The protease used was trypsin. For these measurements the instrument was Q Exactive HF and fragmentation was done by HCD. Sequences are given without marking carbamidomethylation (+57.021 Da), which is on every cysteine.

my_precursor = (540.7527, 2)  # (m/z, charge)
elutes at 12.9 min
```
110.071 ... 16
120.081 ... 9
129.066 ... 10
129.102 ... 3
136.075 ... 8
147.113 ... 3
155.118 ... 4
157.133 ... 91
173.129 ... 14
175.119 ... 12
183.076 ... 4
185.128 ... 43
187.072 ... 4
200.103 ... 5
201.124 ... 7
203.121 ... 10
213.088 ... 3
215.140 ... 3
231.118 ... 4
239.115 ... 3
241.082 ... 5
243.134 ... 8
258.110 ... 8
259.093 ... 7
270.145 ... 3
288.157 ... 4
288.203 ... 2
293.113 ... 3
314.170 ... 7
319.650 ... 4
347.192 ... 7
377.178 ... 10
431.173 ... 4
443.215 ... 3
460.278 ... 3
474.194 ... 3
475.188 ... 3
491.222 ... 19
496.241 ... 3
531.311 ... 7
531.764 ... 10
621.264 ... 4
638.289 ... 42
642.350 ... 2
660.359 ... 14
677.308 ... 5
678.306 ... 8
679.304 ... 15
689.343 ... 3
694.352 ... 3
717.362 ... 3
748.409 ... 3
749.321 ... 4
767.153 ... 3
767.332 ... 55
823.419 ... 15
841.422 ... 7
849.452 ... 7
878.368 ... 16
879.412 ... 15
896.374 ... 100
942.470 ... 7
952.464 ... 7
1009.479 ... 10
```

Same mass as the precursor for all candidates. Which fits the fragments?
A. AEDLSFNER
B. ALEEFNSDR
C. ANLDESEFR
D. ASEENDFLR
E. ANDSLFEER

B, that is, ALEEFNSDR.

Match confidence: 0.99
Peak identities:
120.081: immonium F
157.133: a2
175.119: y1
185.128: b2
215.140: LE-CO internal
241.082: EE-H2O internal
243.134: LE internal
259.093: EE internal
314.170: b3
319.650: y5 2+
377.178: y3
443.215: b4
474.194: y4-NH3
491.222: y4
621.264: y5-NH3
638.289: y5
749.321: y6-H2O
767.332: y6
878.368: y7-H2O
896.374: y7